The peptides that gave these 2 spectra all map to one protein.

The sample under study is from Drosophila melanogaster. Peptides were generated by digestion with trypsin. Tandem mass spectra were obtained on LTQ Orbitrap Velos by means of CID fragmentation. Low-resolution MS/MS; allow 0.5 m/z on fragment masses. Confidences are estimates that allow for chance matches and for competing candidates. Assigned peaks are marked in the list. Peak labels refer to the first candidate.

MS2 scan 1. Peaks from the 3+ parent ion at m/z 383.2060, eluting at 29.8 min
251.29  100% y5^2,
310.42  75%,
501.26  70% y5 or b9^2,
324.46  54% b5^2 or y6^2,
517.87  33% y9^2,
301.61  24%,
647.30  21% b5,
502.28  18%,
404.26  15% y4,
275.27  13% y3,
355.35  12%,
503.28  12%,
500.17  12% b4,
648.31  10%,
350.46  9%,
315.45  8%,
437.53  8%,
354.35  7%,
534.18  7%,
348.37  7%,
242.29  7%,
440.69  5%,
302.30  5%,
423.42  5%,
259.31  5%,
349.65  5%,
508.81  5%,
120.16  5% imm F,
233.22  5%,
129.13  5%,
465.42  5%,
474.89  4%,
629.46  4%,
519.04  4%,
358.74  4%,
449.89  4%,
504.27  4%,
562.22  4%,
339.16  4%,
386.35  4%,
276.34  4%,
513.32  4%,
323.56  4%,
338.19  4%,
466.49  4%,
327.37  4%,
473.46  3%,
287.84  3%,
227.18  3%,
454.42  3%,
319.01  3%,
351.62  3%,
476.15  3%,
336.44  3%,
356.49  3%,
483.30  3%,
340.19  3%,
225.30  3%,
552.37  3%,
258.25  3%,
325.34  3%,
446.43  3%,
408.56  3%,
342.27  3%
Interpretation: IKEEFPEAGK, 99%

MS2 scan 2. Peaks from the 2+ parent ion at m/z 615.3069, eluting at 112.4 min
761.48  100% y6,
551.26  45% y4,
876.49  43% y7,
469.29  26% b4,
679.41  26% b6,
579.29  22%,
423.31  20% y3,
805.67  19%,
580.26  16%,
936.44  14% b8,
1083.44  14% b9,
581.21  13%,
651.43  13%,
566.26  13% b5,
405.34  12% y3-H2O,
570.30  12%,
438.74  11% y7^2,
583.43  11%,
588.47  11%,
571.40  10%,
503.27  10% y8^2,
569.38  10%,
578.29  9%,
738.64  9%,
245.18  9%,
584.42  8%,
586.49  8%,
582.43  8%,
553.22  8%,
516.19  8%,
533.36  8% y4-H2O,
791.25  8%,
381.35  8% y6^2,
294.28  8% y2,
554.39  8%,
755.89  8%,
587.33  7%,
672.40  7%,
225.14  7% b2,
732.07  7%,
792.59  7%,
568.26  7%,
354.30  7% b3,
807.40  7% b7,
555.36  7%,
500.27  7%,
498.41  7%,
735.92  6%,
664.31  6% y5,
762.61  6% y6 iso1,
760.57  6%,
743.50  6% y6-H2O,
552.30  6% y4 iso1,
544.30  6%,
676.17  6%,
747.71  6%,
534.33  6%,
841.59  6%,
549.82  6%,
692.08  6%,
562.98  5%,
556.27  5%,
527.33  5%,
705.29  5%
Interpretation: (pyro)-QLEDPIQEFK, 99%

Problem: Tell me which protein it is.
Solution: Endoplasmic reticulum protein 44, isoform A (ERp44, Q95TL8).

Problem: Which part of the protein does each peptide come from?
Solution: IKEEFPEAGK (79-88), QLEDPIQEFK (143-152).

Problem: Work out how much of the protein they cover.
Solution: The coverage comes to 20 of 412 residues, or 5%.